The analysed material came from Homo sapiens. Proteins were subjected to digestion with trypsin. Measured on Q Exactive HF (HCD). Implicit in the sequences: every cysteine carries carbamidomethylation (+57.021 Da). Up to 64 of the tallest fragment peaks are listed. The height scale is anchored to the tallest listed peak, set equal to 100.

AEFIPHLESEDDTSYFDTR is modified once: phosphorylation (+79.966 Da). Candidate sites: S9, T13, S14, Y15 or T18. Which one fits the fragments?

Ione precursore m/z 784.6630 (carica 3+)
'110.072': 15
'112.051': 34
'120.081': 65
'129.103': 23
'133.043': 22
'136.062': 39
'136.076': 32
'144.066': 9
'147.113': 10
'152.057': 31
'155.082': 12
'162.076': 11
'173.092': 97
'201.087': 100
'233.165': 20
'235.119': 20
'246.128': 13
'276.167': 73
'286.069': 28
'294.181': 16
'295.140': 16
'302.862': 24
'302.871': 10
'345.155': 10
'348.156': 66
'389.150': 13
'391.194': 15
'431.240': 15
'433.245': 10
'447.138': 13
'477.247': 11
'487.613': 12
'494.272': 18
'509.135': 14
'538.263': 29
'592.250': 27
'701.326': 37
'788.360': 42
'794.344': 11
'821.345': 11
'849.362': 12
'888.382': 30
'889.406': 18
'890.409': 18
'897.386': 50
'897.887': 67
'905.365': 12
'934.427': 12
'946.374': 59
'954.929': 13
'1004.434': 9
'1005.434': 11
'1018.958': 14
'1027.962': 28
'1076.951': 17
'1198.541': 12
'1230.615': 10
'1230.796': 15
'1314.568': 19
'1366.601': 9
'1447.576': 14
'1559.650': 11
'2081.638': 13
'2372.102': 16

The fragment evidence, y7 at 889.406 and y8 at 1004.434, agrees with S9 but not with T13. The signal assigned to y6 at 788.360, y7 at 889.406 and y8 at 1004.434 is compatible with S9 and not with S14. Ion(s) y5 at 701.326, y6 at 788.360 and y7 at 889.406: match for S9, no match for Y15. The peptide is AEFIPHLES(ph)EDDTSYFDTR; the site is S9.

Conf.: 99%
Assigned peaks:
| m/z | ion |
|---|---|
| 110.072 | immonium H |
| 120.081 | immonium F |
| 136.076 | immonium Y |
| 173.092 | a2 |
| 201.087 | b2 |
| 235.119 | int. PH |
| 276.167 | y2 |
| 348.156 | b3 |
| 391.194 | y3 |
| 477.247 | int. PHLE |
| 538.263 | y4 |
| 701.326 | y5 |
| 788.360 | y6 |
| 889.406 | y7 |
| 890.409 | y7 13C |
| 897.386 | y15-H3PO4^2+ |
| 897.887 | y15-H3PO4^2+ 13C |
| 946.374 | y15^2+ |
| 1004.434 | y8 |
| 1005.434 | y8 13C |
| 1559.650 | y13-H3PO4 |